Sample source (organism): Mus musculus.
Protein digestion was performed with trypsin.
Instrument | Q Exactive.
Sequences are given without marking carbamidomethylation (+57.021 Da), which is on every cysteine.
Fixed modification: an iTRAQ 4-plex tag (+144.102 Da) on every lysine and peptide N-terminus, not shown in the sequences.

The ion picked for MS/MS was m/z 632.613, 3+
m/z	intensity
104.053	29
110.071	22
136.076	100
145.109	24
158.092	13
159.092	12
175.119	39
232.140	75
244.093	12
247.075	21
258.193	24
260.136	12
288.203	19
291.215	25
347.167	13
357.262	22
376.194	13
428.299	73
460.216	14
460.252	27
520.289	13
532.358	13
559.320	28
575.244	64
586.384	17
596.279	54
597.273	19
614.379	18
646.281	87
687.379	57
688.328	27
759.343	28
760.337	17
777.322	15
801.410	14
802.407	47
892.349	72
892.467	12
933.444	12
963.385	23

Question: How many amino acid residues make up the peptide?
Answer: It contains 17 residues.

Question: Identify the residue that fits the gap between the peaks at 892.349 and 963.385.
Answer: Gap of 71.036 observed, consistent with residue mass 71.037 for alanine (A).

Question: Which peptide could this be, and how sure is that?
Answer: DAEDAMDAMDGAVLDGR
Confidence: near certain, 99%
Close rivals: n/a

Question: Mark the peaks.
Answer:
mz,ion
175.119,y1
232.140,y2
347.167,y3
460.252,y4
559.320,y5
687.379,y7
802.407,y8
933.444,y9
260.136,b1
460.216,b3
575.244,b4
646.281,b5
777.322,b6
892.349,b7
963.385,b8
158.092,y1-NH3
244.093,internal DGA
247.075,internal MD
104.053,imm. M
145.109,whole tag

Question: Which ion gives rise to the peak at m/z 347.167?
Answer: For m/z 347.167, the assignment is y3: the last 3 residues (DGR), charge 1+.

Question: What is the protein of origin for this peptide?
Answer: Serine/arginine-rich splicing factor 2 (Srsf2, Q62093), residues 67 to 83.

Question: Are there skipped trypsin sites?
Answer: The peptide contains none.